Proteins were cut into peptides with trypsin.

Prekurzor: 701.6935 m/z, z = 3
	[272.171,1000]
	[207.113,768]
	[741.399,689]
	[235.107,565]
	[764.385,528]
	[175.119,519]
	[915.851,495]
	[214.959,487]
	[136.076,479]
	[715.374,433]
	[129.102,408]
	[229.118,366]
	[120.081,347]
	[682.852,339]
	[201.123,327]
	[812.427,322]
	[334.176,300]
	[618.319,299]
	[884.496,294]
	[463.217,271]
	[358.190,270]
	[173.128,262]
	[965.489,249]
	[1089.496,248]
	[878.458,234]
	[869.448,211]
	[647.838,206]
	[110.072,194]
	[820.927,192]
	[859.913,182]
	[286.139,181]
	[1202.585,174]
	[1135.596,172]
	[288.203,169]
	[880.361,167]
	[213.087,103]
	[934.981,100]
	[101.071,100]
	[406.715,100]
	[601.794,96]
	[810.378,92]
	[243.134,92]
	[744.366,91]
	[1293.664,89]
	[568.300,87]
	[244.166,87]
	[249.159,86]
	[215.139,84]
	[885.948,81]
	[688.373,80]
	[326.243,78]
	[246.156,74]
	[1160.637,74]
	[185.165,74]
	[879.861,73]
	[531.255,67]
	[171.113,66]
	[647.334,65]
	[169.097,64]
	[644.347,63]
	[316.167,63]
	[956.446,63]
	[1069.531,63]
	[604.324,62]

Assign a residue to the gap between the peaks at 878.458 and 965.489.
Delta = 87.031; match: serine (S) (residue mass 87.032).

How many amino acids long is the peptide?
Residue count: 19.

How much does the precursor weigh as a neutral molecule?
2102.059 Da, i.e. (m/z − 1.00728) × 3.

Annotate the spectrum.
| m/z | ion |
|---|---|
| 175.12 | y1 +R |
| 644.35 | y5 |
| 741.40 | y6 +P |
| 878.46 | y7 +H |
| 965.49 | y8 +S |
| 1135.60 | y10 +GL |
| 568.30 | y10 2+ |
| 1293.66 | y12 +SA |
| 647.33 | y12 2+ |
| 682.85 | y13 2+ +A |
| 764.39 | y14 2+ +Y |
| 820.93 | y15 2+ +I |
| 934.98 | y17 2+ +VE |
| 235.11 | b2 +SF |
| 334.18 | b3 +V |
| 463.22 | b4 +E |
| 316.17 | b3-H2O |
| 207.11 | a2 |
| 171.11 | internal GL |
| 173.13 | internal LS-CO |
| 201.12 | internal LS |
| 215.14 | internal EI-CO |
| 229.12 | internal VE |
| 243.13 | internal EI |
| 101.07 | Imm-Q |
| 110.07 | Imm-H |
| 120.08 | Imm-F |
| 136.08 | Imm-Y |

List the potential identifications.
SFVEIYASAGLSHPNQLNR 0.99

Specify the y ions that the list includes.
y1, y5, y6, y7, y8, y10, y12, y13, y14, y15 and y17.

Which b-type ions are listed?
b2, b3 and b4.

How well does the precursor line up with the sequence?
m/z calculated: 701.6921. Resulting error: +2.0 ppm.